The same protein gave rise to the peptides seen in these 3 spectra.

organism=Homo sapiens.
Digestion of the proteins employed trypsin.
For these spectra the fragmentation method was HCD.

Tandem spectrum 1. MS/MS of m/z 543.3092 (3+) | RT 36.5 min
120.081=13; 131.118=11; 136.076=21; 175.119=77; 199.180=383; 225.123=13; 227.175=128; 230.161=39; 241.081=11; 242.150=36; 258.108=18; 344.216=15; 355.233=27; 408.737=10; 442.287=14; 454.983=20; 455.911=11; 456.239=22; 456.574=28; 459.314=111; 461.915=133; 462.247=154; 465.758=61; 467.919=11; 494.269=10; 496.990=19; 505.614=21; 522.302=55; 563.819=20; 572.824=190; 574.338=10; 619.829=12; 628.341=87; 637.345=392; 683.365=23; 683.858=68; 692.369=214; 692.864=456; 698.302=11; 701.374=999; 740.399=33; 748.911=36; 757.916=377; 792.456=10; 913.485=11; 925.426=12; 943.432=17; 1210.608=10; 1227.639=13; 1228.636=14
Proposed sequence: ILQETLNELDKRR, 99%
Ion assignments:
| m/z | ion |
|---|---|
| 175.119 | y1+ +R |
| 459.314 | y3+ +KR |
| 230.161 | y3++ |
| 574.338 | y4+ +D |
| 344.216 | y5++ +L |
| 408.737 | y6++ +E |
| 465.758 | y7++ +N |
| 522.302 | y8++ +L |
| 572.824 | y9++ +T |
| 637.345 | y10++ +E |
| 701.374 | y11++ +Q |
| 467.919 | y11+++ |
| 757.916 | y12++ +L |
| 505.614 | y12+++ |
| 227.175 | b2+ +IL |
| 355.233 | b3+ +Q |
| 442.287 | y3-NH3+ |
| 913.485 | y7-NH3+ |
| 563.819 | y9-H2O++ |
| 628.341 | y10-H2O++ |
| 692.369 | y11-H2O++ |
| 692.864 | y11-NH3++ |
| 748.911 | y12-H2O++ |
| 199.180 | a2+ |
| 242.150 | internal-LQ |
| 258.108 | internal-QE |

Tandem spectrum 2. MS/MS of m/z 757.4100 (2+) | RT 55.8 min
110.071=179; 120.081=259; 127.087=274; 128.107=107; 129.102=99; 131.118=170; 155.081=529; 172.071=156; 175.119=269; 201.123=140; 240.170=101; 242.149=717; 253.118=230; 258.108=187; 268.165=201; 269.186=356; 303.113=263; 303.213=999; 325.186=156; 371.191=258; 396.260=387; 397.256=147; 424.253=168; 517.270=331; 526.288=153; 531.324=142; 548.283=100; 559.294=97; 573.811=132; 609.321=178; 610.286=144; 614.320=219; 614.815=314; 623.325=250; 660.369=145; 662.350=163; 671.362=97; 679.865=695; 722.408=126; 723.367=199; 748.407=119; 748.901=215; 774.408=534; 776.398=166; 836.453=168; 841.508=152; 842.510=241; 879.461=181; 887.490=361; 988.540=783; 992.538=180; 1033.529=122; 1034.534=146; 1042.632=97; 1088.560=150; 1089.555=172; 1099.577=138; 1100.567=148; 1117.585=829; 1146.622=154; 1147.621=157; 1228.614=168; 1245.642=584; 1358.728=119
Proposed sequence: [+42.0106]-ILQETLNELDKR, 90%
Ion assignments:
| m/z | ion |
|---|---|
| 175.119 | y1+ +R |
| 303.213 | y2+ +K |
| 531.324 | y4+ +LD |
| 660.369 | y5+ +E |
| 774.408 | y6+ +N |
| 887.490 | y7+ +L |
| 988.540 | y8+ +T |
| 1117.585 | y9+ +E |
| 559.294 | y9++ |
| 1245.642 | y10+ +Q |
| 623.325 | y10++ |
| 1358.728 | y11+ +L |
| 679.865 | y11++ |
| 269.186 | b2+ +[+42.0106]-IL |
| 526.288 | b4+ +QE |
| 1099.577 | y9-H2O+ |
| 1100.567 | y9-NH3+ |
| 1228.614 | y10-NH3+ |
| 614.320 | y10-H2O++ |
| 614.815 | y10-NH3++ |
| 609.321 | b5-H2O+ |
| 722.408 | b6-H2O+ |
| 836.453 | b7-H2O+ |
| 128.107 | a1+ |
| 748.407 | prec-H2O++ |
| 748.901 | prec-NH3++ |
| 242.149 | internal-LQ |
| 258.108 | internal-QE |
| 371.191 | internal-LQE |
Another precursor seems to contribute: GPLGVTEELHIISF (2+, m/z 756.41): b2+ 155.081, y2+ 253.118, b3+ 268.165, b4+ 325.186, b5+ 424.253, b10+ 1033.529, y9+ 1088.560

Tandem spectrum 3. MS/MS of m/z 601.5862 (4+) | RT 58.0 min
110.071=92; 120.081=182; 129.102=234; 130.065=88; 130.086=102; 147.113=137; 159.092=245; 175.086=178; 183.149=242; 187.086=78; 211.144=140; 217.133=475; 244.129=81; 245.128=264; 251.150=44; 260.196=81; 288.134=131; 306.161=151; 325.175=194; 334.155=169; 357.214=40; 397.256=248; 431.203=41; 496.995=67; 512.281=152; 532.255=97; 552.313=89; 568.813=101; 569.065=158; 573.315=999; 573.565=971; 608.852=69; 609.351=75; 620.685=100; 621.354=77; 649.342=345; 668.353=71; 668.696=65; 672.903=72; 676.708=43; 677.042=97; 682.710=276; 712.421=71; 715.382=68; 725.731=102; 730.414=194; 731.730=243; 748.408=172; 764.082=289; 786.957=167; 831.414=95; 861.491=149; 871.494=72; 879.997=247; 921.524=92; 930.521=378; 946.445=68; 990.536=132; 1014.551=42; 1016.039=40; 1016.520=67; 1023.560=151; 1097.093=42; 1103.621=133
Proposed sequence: LPFWTWLDKILELVHDHLK, 99%
Ion assignments:
| m/z | ion |
|---|---|
| 147.113 | y1+ +K |
| 260.196 | y2+ +L |
| 397.256 | y3+ +H |
| 512.281 | y4+ +D |
| 649.342 | y5+ +H |
| 325.175 | y5++ |
| 748.408 | y6+ +V |
| 861.491 | y7+ +L |
| 990.536 | y8+ +E |
| 1103.621 | y9+ +L |
| 552.313 | y9++ |
| 608.852 | y10++ +I |
| 672.903 | y11++ +K |
| 730.414 | y12++ +D |
| 786.957 | y13++ +L |
| 879.997 | y14++ +W |
| 930.521 | y15++ +T |
| 620.685 | y15+++ |
| 1023.560 | y16++ +W |
| 682.710 | y16+++ |
| 1097.093 | y17++ +F |
| 731.730 | y17+++ |
| 764.082 | y18+++ +P |
| 573.315 | y18++++ |
| 211.144 | b2+ +LP |
| 831.414 | b6+ |
| 715.382 | b17+++ |
| 129.102 | y1-H2O+ |
| 130.086 | y1-NH3+ |
| 921.524 | y15-H2O++ |
| 1014.551 | y16-H2O++ |
| 183.149 | a2+ |
| 217.133 | internal-PF-CO |
| 244.129 | internal-DK |
| 245.128 | internal-PF |
| 251.150 | internal-HL |
| 288.134 | internal-WT |
| 306.161 | internal-FW-CO |
| 334.155 | internal-FW |
| 357.214 | internal-LDK |
| 532.255 | internal-PFWT |
| 110.071 | immonium H |
| 120.081 | immonium F |
| 159.092 | immonium W |
| 573.565 | y18++++ M+1 |
| 609.351 | y10++ M+1 |

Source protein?
Signal transducer and activator of transcription 2 (STAT2, P52630).

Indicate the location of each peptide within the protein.
ILQETLNELDKR (198-209), ILQETLNELDKRR (198-210), LPFWTWLDKILELVHDHLK (551-569).

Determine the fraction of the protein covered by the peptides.
32 of 851 amino acid residues (4%).